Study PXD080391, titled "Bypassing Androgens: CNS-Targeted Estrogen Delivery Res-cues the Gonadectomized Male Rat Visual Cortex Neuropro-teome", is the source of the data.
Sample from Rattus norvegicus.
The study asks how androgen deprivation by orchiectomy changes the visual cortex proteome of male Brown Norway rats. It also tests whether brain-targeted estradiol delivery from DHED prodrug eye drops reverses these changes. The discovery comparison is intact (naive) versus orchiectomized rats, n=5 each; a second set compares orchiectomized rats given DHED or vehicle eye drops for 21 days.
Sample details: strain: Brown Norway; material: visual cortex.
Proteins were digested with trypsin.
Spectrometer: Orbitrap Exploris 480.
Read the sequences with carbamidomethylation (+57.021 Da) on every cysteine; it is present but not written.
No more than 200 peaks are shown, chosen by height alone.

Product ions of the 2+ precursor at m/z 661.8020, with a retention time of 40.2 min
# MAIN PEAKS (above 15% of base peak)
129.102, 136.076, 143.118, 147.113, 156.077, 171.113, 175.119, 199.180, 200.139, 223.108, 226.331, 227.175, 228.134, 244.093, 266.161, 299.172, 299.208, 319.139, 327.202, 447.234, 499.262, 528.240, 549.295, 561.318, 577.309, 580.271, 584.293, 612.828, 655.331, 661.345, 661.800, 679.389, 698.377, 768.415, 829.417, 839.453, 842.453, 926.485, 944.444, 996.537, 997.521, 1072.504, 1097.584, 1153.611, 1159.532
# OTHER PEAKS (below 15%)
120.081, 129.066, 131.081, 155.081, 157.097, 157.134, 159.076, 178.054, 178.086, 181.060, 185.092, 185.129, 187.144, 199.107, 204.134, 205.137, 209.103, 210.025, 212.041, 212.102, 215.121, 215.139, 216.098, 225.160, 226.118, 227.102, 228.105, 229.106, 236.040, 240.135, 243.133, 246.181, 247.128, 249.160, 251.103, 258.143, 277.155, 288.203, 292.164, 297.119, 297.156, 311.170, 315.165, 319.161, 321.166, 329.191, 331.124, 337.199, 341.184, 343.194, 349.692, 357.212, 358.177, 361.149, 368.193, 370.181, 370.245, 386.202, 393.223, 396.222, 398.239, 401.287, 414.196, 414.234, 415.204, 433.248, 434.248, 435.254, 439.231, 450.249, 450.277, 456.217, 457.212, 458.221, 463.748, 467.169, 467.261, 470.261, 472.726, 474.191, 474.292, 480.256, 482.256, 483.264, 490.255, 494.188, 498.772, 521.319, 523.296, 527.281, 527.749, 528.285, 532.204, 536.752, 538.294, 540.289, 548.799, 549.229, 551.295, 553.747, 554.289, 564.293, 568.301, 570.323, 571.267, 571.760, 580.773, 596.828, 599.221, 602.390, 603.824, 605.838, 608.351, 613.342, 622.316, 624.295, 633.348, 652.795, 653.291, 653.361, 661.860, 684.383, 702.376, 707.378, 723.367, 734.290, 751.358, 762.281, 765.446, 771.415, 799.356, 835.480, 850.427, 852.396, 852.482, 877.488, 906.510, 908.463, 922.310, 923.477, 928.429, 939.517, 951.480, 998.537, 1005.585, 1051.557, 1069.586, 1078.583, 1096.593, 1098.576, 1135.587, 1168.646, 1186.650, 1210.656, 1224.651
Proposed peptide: YSQDMHCLIR
Reliability: 0.99
Mods: only the fixed ones
Intensity explained: 20%
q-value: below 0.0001
Fragment annotation: {"136.076": "immonium Y", "175.119": "y1", "223.108": "a2", "251.103": "b2", "288.203": "y2", "331.124": "internal-SQD", "349.692": "y5^2", "361.149": "b3-18", "401.287": "y3", "472.726": "y7^2", "494.188": "b4", "527.749": "y8-18^2", "528.240": "y8-17^2", "536.752": "y8^2", "561.318": "y4", "571.267": "y9-18^2", "571.760": "y9-17^2", "580.271": "y9^2", "580.773": "y9^2+i", "652.795": "precursor-18^2", "653.291": "precursor-18^2+i", "661.800": "precursor^2", "698.377": "y5", "734.290": "a6", "762.281": "b6", "829.417": "y6", "922.310": "b7", "944.444": "y7", "1072.504": "y8", "1159.532": "y9"}
Looks chimeric with: LLTGSSYKVEVK, charge 2, m/z 662.38; its peaks: y1 147.113, b2 227.175, y2 246.181, y4 474.292, y5 602.390, y6 765.446, y7 852.482, y8 939.517, y9 996.537, b10 1078.583, y10 1097.584